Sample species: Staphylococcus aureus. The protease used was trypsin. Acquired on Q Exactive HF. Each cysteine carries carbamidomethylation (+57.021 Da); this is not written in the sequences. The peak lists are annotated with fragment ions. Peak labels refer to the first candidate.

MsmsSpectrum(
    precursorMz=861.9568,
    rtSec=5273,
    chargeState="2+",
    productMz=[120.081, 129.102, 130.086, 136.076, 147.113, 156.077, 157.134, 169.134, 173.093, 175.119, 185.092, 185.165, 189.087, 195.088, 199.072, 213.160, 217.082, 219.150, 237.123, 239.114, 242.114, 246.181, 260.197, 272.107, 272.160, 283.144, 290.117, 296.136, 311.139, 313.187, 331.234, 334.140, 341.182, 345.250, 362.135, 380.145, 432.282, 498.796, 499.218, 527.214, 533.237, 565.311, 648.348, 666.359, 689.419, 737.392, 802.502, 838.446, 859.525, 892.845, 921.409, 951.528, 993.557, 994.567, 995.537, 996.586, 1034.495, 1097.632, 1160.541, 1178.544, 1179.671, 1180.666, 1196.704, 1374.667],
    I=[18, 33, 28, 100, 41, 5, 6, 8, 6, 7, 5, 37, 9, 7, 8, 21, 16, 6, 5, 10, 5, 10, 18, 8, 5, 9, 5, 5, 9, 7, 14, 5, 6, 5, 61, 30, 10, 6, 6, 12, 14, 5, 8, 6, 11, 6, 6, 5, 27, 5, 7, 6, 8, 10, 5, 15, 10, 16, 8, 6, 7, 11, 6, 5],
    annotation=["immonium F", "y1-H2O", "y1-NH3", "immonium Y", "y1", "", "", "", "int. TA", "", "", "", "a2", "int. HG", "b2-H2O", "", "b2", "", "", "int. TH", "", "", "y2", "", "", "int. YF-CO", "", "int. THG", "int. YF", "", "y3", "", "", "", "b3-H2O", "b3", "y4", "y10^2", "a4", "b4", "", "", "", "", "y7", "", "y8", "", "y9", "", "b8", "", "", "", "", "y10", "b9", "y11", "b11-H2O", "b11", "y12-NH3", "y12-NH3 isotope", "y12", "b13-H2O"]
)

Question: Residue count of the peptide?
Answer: 16 amino acid residues.

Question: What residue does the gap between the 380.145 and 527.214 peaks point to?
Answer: The residue mass of phenylalanine (F) is 147.068, which matches the gap of 147.069.

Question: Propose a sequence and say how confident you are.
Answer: DTYFVTHGLGSITALK
Reliability: secure, 99%

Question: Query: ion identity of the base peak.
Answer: It is immonium Y at m/z 136.076: the immonium ion of tyrosine.

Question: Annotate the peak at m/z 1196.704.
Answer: Ion: y12. m/z: 1196.704. Corresponds to the last 12 residues (VTHGLGSITALK), charge 1+.

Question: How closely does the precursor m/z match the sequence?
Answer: m/z (calc) = 861.9567; error = +0.1 ppm.